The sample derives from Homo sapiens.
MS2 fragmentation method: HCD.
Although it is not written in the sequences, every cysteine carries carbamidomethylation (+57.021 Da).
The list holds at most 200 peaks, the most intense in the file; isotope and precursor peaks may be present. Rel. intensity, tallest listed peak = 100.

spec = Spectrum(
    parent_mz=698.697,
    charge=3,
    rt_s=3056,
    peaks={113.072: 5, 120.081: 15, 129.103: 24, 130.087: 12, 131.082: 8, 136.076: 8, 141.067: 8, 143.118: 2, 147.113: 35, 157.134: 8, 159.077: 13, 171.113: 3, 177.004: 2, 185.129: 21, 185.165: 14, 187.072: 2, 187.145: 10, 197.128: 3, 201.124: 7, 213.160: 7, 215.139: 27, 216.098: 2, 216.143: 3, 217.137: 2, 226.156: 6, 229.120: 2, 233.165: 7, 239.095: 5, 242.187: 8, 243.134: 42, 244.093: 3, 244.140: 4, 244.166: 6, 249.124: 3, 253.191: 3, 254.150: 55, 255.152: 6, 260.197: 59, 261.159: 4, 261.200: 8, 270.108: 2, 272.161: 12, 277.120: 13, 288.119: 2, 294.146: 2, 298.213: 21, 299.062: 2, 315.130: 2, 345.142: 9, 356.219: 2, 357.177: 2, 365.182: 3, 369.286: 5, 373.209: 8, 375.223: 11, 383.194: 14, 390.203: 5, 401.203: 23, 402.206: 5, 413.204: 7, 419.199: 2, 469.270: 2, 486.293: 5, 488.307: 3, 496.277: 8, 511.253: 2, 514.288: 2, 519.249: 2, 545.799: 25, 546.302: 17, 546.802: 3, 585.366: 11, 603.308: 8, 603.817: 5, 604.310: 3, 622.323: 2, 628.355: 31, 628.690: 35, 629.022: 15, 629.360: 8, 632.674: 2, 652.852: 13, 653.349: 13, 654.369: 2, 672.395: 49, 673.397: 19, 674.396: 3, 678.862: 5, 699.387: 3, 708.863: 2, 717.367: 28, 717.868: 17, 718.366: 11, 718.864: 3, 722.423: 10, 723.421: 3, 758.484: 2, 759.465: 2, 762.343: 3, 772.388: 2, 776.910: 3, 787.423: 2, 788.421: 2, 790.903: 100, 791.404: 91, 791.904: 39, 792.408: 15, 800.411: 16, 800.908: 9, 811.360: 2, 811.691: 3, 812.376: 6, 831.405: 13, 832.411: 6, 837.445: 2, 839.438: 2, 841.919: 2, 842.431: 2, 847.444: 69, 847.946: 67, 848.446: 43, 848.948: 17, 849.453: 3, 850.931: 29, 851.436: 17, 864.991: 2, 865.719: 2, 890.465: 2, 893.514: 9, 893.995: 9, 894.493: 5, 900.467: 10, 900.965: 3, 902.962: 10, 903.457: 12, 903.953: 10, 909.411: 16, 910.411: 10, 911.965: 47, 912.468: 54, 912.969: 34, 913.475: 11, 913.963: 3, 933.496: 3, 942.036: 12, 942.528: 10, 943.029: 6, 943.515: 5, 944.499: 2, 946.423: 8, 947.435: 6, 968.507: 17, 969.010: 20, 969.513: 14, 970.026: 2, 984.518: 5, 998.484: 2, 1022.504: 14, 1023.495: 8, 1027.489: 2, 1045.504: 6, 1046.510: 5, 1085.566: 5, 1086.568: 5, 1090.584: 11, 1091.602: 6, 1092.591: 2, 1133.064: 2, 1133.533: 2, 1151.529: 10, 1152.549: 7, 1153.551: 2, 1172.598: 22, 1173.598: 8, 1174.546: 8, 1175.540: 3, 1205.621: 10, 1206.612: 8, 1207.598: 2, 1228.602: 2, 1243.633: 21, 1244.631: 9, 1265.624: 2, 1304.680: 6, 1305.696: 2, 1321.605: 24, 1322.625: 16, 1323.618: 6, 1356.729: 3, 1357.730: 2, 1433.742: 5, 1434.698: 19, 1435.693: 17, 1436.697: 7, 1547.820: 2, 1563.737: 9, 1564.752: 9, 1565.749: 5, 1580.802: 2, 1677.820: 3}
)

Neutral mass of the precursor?
Take the m/z, subtract 1.00728, multiply what remains by 3, and you get 2093.069 Da.

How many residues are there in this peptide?
It contains 18 residues.

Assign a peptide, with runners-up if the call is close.
GTLEIFEVDFRDPSLDLK
Conf.: 99%

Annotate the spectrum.
120.081 = imm(F) | 129.103 = y1-18 | 130.087 = y1-17 | 131.082 = a2 | 141.067 = b2-18 | 147.113 = y1 | 159.077 = b2 | 187.145 = internal TL-28 | 197.128 = internal TL-18 | 201.124 = internal SL | 215.139 = internal TL | 216.143 = internal TL iso1 | 229.120 = internal EV | 233.165 = internal IF-28 | 242.187 = y2-18 | 243.134 = internal LE | 244.140 = internal LE iso1 | 244.166 = a3 | 249.124 = internal FE-28 | 254.150 = b3-18 | 255.152 = b3-18 iso1 | 260.197 = y2 | 261.159 = internal IF | 261.200 = y2 iso1 | 272.161 = b3 | 277.120 = internal FE | 356.219 = internal LEI | 373.209 = a4 | 375.223 = y3 | 383.194 = b4-18 | 390.203 = internal EIF | 401.203 = b4 | 402.206 = b4 iso1 | 413.204 = internal DPSL | 486.293 = a5 | 488.307 = y4 | 496.277 = b5-18 | 514.288 = b5 | 519.249 = internal EIFE | 545.799 = y9^2+ | 546.302 = y9^2+ iso1 | 546.802 = y9^2+ iso2 | 603.308 = y10^2+ | 652.852 = y11^2+ | 653.349 = y11^2+ iso1 | 672.395 = y6 | 673.397 = y6 iso1 | 674.396 = y6 iso2 | 708.863 = y12-17^2+ | 717.367 = y12^2+ | 717.868 = y12^2+ iso1 | 718.366 = y12^2+ iso2 | 718.864 = y12^2+ iso3 | 772.388 = b7-18 | 787.423 = y7 | 788.421 = y7 iso1 | 790.903 = y13^2+ | 791.404 = y13^2+ iso1 | 791.904 = y13^2+ iso2 | 792.408 = y13^2+ iso3 | 847.444 = y14^2+ | 847.946 = y14^2+ iso1 | 848.446 = y14^2+ iso2 | 848.948 = y14^2+ iso3 | 902.962 = y15-18^2+ | 903.457 = y15-17^2+ | 903.953 = y15-17^2+ iso1 | 911.965 = y15^2+ | 912.468 = y15^2+ iso1 | 912.969 = y15^2+ iso2 | 913.475 = y15^2+ iso3 | 943.515 = y8 | 968.507 = y16^2+ | 969.010 = y16^2+ iso1 | 969.513 = y16^2+ iso2 | 1090.584 = y9 | 1205.621 = y10 | 1304.680 = y11 | 1433.742 = y12 | 1580.802 = y13

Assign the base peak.
Peak m/z 790.903 -> y13^2+: the last 13 residues (FEVDFRDPSLDLK), charge 2+.

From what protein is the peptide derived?
Protein transport protein Sec31B (SEC31B, Q9NQW1), residues 41 to 58.

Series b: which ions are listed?
b2, b3, b4 and b5.